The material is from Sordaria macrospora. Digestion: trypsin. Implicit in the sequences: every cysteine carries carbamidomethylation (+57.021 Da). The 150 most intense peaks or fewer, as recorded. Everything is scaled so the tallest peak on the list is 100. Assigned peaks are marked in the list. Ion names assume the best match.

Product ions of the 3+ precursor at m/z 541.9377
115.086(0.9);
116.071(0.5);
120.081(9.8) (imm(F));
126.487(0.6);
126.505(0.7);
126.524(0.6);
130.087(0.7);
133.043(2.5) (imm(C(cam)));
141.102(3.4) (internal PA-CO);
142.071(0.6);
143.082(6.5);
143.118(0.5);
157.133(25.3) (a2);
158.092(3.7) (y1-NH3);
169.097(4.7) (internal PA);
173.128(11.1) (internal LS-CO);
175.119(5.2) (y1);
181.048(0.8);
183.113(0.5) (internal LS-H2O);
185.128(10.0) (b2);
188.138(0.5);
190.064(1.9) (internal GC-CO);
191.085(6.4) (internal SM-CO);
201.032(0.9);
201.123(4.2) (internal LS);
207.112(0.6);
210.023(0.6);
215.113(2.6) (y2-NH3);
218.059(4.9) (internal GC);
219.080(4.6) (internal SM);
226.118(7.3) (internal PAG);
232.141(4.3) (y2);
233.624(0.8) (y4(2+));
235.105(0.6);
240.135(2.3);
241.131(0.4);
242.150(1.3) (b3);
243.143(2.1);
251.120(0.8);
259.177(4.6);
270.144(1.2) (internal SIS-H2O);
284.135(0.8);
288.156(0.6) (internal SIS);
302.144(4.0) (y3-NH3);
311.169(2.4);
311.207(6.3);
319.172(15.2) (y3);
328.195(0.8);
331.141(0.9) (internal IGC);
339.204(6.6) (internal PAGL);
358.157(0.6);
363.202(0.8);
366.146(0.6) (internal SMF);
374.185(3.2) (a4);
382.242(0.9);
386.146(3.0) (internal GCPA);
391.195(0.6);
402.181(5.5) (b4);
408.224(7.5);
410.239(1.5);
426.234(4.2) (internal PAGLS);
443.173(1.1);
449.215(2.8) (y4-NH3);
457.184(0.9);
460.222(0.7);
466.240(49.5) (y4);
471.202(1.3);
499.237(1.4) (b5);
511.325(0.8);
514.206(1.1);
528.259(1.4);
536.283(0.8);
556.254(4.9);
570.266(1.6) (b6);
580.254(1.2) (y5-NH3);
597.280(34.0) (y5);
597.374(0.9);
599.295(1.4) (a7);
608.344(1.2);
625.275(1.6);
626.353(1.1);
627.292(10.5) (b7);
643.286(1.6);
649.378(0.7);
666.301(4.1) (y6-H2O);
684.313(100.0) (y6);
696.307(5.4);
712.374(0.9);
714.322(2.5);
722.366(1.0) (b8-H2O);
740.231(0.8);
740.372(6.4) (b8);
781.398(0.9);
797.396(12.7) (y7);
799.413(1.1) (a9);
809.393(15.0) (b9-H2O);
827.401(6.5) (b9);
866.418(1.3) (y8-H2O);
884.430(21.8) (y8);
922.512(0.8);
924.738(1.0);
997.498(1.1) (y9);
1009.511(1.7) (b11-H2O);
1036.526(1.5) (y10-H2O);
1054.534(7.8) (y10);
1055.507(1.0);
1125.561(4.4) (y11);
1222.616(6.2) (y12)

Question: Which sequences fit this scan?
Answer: AIGCPAGLSISMFSGR
Posterior probability: 0.99
Lower-ranked matches: none

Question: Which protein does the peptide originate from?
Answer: alanine--glyoxylate transaminase (SMACR_02504, A0A8S8ZFM6), residues 261 to 276.

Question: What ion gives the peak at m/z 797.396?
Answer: The ion at m/z 797.396 is y7, corresponding to the last 7 residues (ISMFSGR), charge 1+.